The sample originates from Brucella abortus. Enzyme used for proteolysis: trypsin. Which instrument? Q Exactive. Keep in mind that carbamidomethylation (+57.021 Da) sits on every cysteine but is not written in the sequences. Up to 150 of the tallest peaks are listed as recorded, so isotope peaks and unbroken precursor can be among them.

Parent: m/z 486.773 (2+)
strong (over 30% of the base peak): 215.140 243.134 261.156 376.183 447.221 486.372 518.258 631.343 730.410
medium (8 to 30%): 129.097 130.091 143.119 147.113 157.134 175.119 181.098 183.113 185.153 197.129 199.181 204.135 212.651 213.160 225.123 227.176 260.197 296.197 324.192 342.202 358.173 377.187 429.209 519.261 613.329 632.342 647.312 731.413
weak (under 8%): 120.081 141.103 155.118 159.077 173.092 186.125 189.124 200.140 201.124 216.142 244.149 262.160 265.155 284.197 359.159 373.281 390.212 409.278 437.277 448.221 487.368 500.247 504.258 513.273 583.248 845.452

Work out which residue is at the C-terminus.
K, lysine.

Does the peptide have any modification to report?
Yes, deamidation on N7.

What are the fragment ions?
y(1) 147.113; y(2) 204.135; y(3) 261.156; y(4) 376.183; y(5) 447.221; y(6) 518.258; y(7) 631.343; y(8) 730.410; b(2) 243.134; b(3) 342.202; y(2)-H2O 186.125; y(4)-H2O 358.173; y(4)-NH3 359.159; b(2)-H2O 225.123; b(3)-H2O 324.192; b(4)-H2O 437.277; a(2) 215.140; internal LV 213.160; internal VLA 284.197; a(2) 13C 216.142; y(3) 13C 262.160; y(4) 13C 377.187; y(5) 13C 448.221; y(6) 13C 519.261; y(7) 13C 632.342; y(8) 13C 731.413

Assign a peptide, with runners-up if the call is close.
ELVLAAN[Deamidated]GGK
Certainty: 99%

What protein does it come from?
3-oxoacyl-[acyl-carrier-protein] synthase 1 (BruAb1_0866, Q57DQ2), residues 286 to 295.